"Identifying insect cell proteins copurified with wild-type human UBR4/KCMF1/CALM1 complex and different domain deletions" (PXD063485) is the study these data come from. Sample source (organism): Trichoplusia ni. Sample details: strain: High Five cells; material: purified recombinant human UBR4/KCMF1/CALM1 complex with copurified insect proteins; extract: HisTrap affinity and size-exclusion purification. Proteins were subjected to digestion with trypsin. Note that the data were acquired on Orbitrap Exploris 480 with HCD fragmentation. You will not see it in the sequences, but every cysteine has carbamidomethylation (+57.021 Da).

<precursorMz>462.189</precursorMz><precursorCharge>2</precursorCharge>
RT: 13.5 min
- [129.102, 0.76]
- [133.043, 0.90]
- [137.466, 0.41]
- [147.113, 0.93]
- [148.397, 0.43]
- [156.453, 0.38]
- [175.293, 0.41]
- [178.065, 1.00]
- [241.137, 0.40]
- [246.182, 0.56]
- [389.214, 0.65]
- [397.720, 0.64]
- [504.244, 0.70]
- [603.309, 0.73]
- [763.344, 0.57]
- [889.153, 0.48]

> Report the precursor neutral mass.
The m/z less the proton mass (1.00728), all multiplied by 2, is 922.363 Da.

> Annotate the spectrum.
129.102 [y1-H2O]; 133.043 [a1]; 147.113 [y1]; 389.214 [y4]; 504.244 [y5]; 603.309 [y6]; 763.344 [y7]

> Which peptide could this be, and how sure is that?
#1 CCVDANGK: almost certain, 99%

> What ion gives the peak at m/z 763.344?
m/z 763.344 is due to y7, that is, the last 7 residues (CVDANGK), charge 1+.

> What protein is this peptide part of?
PH and SEC7 domain-containing protein 1 (LOC113500805, A0A7E5WA32), residues 768 to 775.

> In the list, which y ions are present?
y1, y4, y5, y6 and y7.

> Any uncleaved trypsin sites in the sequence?
Missed sites: 0.